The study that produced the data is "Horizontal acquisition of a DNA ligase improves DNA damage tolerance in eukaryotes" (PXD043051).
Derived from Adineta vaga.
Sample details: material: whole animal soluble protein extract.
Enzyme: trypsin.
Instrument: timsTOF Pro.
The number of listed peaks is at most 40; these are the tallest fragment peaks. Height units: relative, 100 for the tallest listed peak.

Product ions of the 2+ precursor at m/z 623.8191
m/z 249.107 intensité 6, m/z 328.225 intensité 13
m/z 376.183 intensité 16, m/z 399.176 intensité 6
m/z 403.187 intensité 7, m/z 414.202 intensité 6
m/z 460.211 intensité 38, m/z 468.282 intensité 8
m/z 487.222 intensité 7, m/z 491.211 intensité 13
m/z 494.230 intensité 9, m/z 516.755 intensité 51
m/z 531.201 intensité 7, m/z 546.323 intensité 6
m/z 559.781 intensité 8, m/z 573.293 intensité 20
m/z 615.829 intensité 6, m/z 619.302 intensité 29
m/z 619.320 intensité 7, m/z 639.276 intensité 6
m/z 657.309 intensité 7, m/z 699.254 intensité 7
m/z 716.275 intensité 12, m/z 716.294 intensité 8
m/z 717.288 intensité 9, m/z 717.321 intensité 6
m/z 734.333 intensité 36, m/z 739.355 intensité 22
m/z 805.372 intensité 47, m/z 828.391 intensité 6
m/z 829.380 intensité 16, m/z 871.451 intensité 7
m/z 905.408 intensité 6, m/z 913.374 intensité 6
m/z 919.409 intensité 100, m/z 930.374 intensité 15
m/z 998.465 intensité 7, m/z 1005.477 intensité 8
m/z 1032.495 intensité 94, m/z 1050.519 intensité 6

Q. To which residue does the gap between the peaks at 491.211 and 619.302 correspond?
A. Subtraction gives 128.091, which matches the residue mass of lysine (K) (128.095).

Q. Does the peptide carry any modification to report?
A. Nope.

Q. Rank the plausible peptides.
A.
* TIINADKDGDGK (confident, 99%)

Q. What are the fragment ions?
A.
  376.183 y4
  491.211 y5
  619.302 y6
  734.333 y7
  805.372 y8
  403.187 y8²⁺
  919.409 y9
  460.211 y9²⁺
  1032.495 y10
  516.755 y10²⁺
  573.293 y11²⁺
  328.225 b3
  871.451 b8
  414.202 internal-INAD

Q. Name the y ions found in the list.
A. y4, y5, y6, y7, y8, y9, y10 and y11.

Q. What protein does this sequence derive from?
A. EF-hand domain-containing protein (XAT740_LOCUS6190, A0A813WRB1, Adineta ricciae), residues 136 to 147; it is shared, with other genes numbering 8.

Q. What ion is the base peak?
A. Peak m/z 919.409 -> y9: the last 9 residues (NADKDGDGK), charge 1+.

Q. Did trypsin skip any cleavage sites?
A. 1 (after K7).